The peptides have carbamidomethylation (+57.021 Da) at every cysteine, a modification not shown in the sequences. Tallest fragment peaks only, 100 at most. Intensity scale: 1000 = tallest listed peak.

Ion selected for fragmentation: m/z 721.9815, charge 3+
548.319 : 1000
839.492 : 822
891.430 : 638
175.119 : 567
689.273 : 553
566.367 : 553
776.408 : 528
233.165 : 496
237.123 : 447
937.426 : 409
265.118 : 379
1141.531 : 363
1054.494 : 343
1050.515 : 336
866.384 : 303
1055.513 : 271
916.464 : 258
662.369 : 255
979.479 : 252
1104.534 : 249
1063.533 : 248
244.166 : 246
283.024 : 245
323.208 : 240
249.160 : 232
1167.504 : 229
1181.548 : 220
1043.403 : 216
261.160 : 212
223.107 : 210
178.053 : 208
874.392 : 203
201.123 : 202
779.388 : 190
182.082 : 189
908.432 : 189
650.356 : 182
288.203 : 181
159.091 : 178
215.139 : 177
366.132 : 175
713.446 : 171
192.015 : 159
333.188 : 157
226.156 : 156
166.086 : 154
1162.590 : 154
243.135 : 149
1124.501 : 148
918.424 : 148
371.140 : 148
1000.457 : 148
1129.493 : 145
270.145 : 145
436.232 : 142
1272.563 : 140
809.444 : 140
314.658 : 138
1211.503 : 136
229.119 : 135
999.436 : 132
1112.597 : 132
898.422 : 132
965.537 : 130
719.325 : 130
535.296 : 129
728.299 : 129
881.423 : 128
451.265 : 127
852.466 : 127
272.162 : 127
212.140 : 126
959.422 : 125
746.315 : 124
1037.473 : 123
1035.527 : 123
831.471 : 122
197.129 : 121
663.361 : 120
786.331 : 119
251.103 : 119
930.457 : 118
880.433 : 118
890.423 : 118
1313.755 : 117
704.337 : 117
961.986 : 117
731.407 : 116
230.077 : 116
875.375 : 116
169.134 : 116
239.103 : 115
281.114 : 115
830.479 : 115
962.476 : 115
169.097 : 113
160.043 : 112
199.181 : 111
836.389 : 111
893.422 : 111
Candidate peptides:
* FLGSNDEEMSYDNNPYIR (prob. 99%)
Mods: none; Formula: C93H134N24O34S; Error: +0.5 ppm; Matched intensity: 25%; Cleavages seen: 11 of 17; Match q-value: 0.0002; Precursor neutral mass: 2162.923 Da; Order taken from the database: F1-L2, G3-E8
Labelled peaks: 175.119 = y1+ | 288.203 = y2+ | 451.265 = y3+ | 548.319 = y4+ | 662.369 = y5+ | 776.408 = y6+ | 891.430 = y7+ | 1054.494 = y8+ | 1141.531 = y9+ | 1272.563 = y10+ | 261.160 = b2+ | 1037.473 = y8-NH3+ | 1124.501 = y9-NH3+ | 233.165 = a2+ | 366.132 = internal-SYD

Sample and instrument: Derived from Homo sapiens. Discovery proteomics comparing the extracellular matrix of keloid dermis with normal scar and normal skin dermis, to describe qualitative matrix differences in pathological scarring. Each tissue was sequentially extracted, and the salt-soluble (NaCl) and integral guanidine-soluble (GuHCl) fractions were analysed separately. Recorded for this sample: material: dermis (de-epithelialized skin); extract: 0.5 M sodium chloride (loosely bound ECM fraction). enzyme=trypsin. Run on Q Exactive.